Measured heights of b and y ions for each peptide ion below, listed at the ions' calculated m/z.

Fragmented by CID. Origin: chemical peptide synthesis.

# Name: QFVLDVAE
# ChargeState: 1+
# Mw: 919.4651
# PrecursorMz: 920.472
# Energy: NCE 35
318.17 10 "y3+"
375.20 70 "b3+"
433.19 50 "y4+"
488.29 80 "b4+"
546.28 120 "y5+"
603.31 220 "b5+"
645.35 80 "y6+"
702.38 999 "b6+"
773.42 889 "b7+"
END

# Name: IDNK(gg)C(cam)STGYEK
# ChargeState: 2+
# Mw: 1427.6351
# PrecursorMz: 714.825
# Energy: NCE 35
229.12 20 "b2+"
276.16 70 "y2+"
343.16 20 "b3+"
439.22 70 "y3+"
496.24 230 "y4+"
543.75 230 "y8++"
585.30 210 "b4+"
597.29 160 "y5+"
600.77 999 "y9++"
641.77 20 "b10++"
658.28 460 "y10++"
684.32 340 "y6+"
745.33 90 "b5+"
832.36 60 "b6+"
844.35 709 "y7+"
933.41 70 "b7+"
990.43 40 "b8+"
1086.49 120 "y8+"
1153.49 90 "b9+"
1200.53 50 "y9+"
1282.54 110 "b10+"
1315.56 20 "y10+"
END

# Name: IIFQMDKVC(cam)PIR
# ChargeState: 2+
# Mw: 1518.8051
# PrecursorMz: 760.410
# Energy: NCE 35
227.18 20 "b2+"
374.24 20 "b3+"
385.26 140 "y3+"
386.73 30 "y6++"
502.30 70 "b4+"
509.76 30 "y8++"
545.29 400 "y4+"
573.79 80 "y9++"
616.81 20 "b10++"
633.34 50 "b5+"
644.35 260 "y5+"
647.33 999 "y10++"
673.35 10 "b11++"
703.87 120 "y11++"
748.37 130 "b6+"
772.45 360 "y6+"
876.46 50 "b7+"
887.48 340 "y7+"
975.53 160 "b8+"
1018.52 380 "y8+"
1135.56 80 "b9+"
1146.58 120 "y9+"
1293.64 190 "y10+"
1345.70 40 "b11+"
END

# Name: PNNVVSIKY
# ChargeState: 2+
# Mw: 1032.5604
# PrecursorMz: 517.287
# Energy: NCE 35
182.08 685 "y1+"
212.10 313 "b2+"
310.18 999 "y2+"
326.15 294 "b3+"
423.26 215 "y3+"
425.21 783 "b4+"
426.75 607 "b8++"
468.76 39 "y8++"
510.29 783 "y4+"
524.28 313 "b5+"
609.36 901 "y5+"
611.31 176 "b6+"
708.43 274 "y6+"
724.40 490 "b7+"
822.47 411 "y7+"
852.49 490 "b8+"
936.51 196 "y8+"
END

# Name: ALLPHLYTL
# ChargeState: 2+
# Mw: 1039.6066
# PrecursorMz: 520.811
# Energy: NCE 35
185.13 340 "b2+"
233.15 250 "y2+"
298.21 240 "b3+"
372.21 30 "y6++"
395.27 20 "b4+"
396.21 60 "y3+"
404.74 20 "b7++"
428.75 500 "y7++"
455.26 500 "b8++"
485.29 50 "y8++"
509.30 20 "y4+"
532.32 30 "b5+"
645.41 80 "b6+"
646.36 40 "y5+"
743.41 999 "y6+"
808.47 390 "b7+"
856.49 709 "y7+"
909.52 400 "b8+"
END

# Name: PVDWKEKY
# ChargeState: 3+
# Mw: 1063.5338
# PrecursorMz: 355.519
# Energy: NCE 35
182.08 30 "y1+"
197.13 20 "b2+"
312.16 470 "b3+"
313.67 70 "b5++"
377.20 999 "y5++"
434.71 20 "y6++"
439.22 30 "y3+"
442.24 20 "b7++"
484.25 40 "y7++"
567.31 10 "y4+"
END

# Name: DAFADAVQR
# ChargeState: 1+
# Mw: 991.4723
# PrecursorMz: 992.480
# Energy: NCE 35
334.14 20 "b3+"
402.25 10 "y3+"
405.18 20 "b4+"
473.28 599 "y4+"
520.20 10 "b5+"
588.31 30 "y5+"
591.24 50 "b6+"
690.31 30 "b7+"
806.42 30 "y7+"
877.45 999 "y8+"
END

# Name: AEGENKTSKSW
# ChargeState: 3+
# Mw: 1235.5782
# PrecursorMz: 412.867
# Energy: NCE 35
201.09 100 "b2+"
425.72 40 "y7++"
507.26 20 "y4+"
518.76 999 "y9++"
583.28 100 "y10++"
608.30 10 "y5+"
END

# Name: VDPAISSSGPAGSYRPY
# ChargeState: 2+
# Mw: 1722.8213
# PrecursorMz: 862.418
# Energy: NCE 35
279.13 100 "y2+"
383.19 30 "b4+"
435.24 100 "y3+"
496.28 150 "b5+"
583.31 60 "b6+"
598.30 80 "y4+"
670.34 60 "b7+"
671.33 30 "y13++"
685.33 70 "y5+"
723.35 130 "b15++"
742.35 140 "y6+"
755.37 999 "y15++"
757.37 130 "b8+"
771.88 180 "b16++"
812.88 20 "y16++"
813.39 20 "y7+"
814.39 120 "b9+"
910.44 200 "y8+"
911.45 60 "b10+"
967.46 230 "y9+"
982.48 80 "b11+"
1039.51 50 "b12+"
1054.50 120 "y10+"
1126.54 50 "b13+"
1141.53 140 "y11+"
1228.56 360 "y12+"
1289.60 80 "b14+"
1341.64 50 "y13+"
1445.70 300 "b15+"
END

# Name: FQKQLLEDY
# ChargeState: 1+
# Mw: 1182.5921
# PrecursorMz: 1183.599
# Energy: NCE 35
404.23 40 "b3+"
532.29 320 "b4+"
539.23 20 "y4+"
645.37 280 "b5+"
652.32 10 "y5+"
758.46 559 "b6+"
780.38 110 "y6+"
887.50 599 "b7+"
908.47 549 "y7+"
1002.53 999 "b8+"
1036.53 20 "y8+"
END

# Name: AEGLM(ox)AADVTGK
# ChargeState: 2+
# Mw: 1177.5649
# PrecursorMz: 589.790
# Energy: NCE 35
201.09 170 "b2+"
204.13 90 "y2+"
258.11 240 "b3+"
305.18 280 "y3+"
371.19 160 "b4+"
404.25 370 "y4+"
461.24 100 "y9++"
489.75 450 "y10++"
518.23 210 "b5+"
519.28 400 "y5+"
554.27 100 "y11++"
660.30 140 "b7+"
661.35 829 "y7+"
775.33 160 "b8+"
808.39 999 "y8+"
874.40 190 "b9+"
921.47 60 "y9+"
975.45 120 "b10+"
978.49 599 "y10+"
1032.47 30 "b11+"
END

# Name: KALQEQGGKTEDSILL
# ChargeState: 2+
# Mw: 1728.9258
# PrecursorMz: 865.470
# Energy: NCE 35
313.22 20 "b3+"
441.28 30 "b4+"
521.29 20 "b10++"
570.32 70 "b5+"
585.81 30 "b11++"
643.32 190 "b12++"
686.84 40 "b13++"
698.38 120 "b6+"
743.38 629 "b14++"
755.40 50 "b7+"
790.42 220 "y7+"
799.92 999 "b15++"
801.42 60 "y15++"
812.43 60 "b8+"
918.51 20 "y8+"
940.52 120 "b9+"
975.54 20 "y9+"
1032.56 60 "y10+"
1041.57 30 "b10+"
1160.62 30 "y11+"
1170.61 80 "b11+"
1285.64 130 "b12+"
1289.66 30 "y12+"
1372.67 20 "b13+"
1417.72 10 "y13+"
1485.75 20 "b14+"
1601.84 20 "y15+"
END

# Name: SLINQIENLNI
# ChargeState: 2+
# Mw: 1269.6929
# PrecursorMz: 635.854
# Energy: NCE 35
246.14 500 "y2+"
314.21 300 "b3+"
359.23 200 "y3+"
428.25 100 "b4+"
473.27 500 "y4+"
556.31 899 "b5+"
602.31 999 "y5+"
669.39 999 "b6+"
715.40 599 "y6+"
798.44 799 "b7+"
843.46 200 "y7+"
912.48 300 "b8+"
957.50 500 "y8+"
1025.56 599 "b9+"
1139.61 200 "b10+"
END

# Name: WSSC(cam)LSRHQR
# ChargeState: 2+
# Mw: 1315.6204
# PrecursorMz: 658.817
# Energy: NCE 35
303.18 214 "y2+"
440.24 999 "y3+"
478.75 143 "y7++"
507.73 71 "b8++"
522.26 214 "y8++"
565.78 71 "y9++"
571.76 357 "b9++"
596.34 285 "y4+"
634.27 71 "b5+"
683.37 143 "y5+"
877.40 642 "b7+"
1014.46 357 "b8+"
1142.52 928 "b9+"
END